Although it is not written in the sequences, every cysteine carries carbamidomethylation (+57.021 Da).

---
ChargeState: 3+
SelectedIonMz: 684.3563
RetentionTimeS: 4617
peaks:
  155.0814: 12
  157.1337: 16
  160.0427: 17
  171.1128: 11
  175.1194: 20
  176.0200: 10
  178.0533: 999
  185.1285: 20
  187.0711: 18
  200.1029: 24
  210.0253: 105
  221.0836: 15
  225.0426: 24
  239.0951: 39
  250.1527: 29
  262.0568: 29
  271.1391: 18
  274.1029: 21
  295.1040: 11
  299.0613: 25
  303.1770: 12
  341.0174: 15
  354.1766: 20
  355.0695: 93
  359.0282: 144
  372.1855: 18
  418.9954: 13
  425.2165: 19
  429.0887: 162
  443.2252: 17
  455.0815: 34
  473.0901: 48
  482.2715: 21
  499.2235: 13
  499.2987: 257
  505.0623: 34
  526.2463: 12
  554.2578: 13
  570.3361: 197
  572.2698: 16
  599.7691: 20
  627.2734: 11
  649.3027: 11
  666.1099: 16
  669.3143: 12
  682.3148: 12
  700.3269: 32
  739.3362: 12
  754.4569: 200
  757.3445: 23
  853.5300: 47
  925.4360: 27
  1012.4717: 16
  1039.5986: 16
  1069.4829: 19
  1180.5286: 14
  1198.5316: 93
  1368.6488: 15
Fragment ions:
175.1194,y1
303.1770,y2
499.2987,y4
250.1527,y4^2
570.3361,y5
754.4569,y7
853.5300,y8
1039.5986,y10
200.1029,b3
271.1391,b4
372.1855,b5
443.2252,b6
572.2698,b7
700.3269,b8
757.3445,b9
925.4360,b11
1012.4717,b12
1069.4829,b13
1198.5316,b14
1368.6488,b16
482.2715,y4-17
354.1766,b5-18
425.2165,b6-18
554.2578,b7-18
682.3148,b8-18
739.3362,b9-18
1180.5286,b14-18
274.1029,SGE internal
Assignment: AGAATAEQGPASGEVALAPVQR
Estimated probability: 99%
Molecular formula: C86H143N27O31
Theoretical neutral mass: 2050.0443 Da
Share of listed intensity explained: 38%
Bond coverage: 17 of 21
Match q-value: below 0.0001
Protein match: Probable non-ribosomal peptide synthetase (PA2402, Q9I179)
Organism: Pseudomonas aeruginosa
Observed mass: 2050.047 Da

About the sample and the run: In terms of species, the sample is from Pseudomonas aeruginosa PAO1. Sample details: strain: PAO1; material: cell lysate; medium: iron-starvation medium. Cleavage enzyme: trypsin. What were the spectra measured on? Q Exactive.